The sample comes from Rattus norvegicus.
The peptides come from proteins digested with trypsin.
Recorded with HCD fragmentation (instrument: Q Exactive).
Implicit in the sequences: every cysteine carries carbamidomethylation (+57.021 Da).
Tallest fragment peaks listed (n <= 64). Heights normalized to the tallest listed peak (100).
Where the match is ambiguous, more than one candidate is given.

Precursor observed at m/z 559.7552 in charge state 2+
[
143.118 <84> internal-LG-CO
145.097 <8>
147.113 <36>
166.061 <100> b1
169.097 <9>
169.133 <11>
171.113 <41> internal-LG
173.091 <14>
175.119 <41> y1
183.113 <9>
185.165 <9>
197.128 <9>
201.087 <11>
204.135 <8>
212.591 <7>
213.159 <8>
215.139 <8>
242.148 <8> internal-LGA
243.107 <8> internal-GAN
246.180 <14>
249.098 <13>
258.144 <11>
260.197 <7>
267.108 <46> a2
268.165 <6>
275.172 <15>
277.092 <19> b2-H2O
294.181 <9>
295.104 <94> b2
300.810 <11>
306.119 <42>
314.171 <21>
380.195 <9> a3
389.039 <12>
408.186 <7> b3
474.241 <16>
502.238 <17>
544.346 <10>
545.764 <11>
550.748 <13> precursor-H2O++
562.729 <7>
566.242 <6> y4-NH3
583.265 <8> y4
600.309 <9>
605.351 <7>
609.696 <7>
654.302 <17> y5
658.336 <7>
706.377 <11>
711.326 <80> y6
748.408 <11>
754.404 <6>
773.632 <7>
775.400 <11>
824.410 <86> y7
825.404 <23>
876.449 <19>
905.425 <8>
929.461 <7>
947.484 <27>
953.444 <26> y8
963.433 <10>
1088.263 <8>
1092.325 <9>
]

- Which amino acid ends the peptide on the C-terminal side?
  R, arginine.

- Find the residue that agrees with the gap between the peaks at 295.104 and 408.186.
  The gap comes to 113.082. The residue that fits is leucine or isoleucine (L/I), residue mass 113.084.

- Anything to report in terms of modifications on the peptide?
  Yes; formylation on the N-terminus.

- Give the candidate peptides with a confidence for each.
  [Formyl]-HELGANMYR 90%

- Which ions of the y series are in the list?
  y1, y4, y5, y6, y7 and y8.

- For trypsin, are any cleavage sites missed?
  Missed sites: 0.

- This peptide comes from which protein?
  Choline dehydrogenase, mitochondrial (Chdh, Q6UPE0), residues 178 to 186; the same sequence is also encoded elsewhere (other genes: 1).

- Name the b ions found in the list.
  b1, b2 and b3.